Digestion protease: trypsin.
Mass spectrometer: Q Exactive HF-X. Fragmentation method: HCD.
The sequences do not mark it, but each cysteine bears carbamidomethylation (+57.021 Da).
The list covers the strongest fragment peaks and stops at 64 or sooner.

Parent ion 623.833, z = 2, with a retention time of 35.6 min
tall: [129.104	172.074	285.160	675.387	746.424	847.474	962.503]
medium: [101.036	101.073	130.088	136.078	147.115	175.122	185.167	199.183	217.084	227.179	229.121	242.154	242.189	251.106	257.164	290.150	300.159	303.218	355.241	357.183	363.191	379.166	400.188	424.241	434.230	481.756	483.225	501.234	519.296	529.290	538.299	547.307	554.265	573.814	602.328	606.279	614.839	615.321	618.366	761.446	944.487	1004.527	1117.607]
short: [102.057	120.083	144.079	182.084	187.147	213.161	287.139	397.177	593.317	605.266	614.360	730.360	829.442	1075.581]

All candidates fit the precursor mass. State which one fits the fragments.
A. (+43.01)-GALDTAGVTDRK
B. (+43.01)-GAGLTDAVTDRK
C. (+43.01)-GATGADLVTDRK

The answer is A, (+43.01)-GALDTAGVTDRK.

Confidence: strong
Explained peaks:
101.04 → b1
129.10 → y1-18
130.09 → y1-17
144.08 → a2
147.12 → y1
172.07 → b2
217.08 → internal DT
229.12 → internal LD
257.16 → a3
285.16 → b3
300.16 → internal ALD
303.22 → y2
400.19 → b4
424.24 → y8^2+
481.76 → y9^2+
483.23 → b5-18
501.23 → b5
519.30 → y4
529.29 → y10-18^2+
538.30 → y10^2+
554.27 → b6-18
573.81 → y11^2+
615.32 → precursor-17^2+
618.37 → y5
675.39 → y6
746.42 → y7
847.47 → y8
944.49 → y9-18
962.50 → y9
1075.58 → y10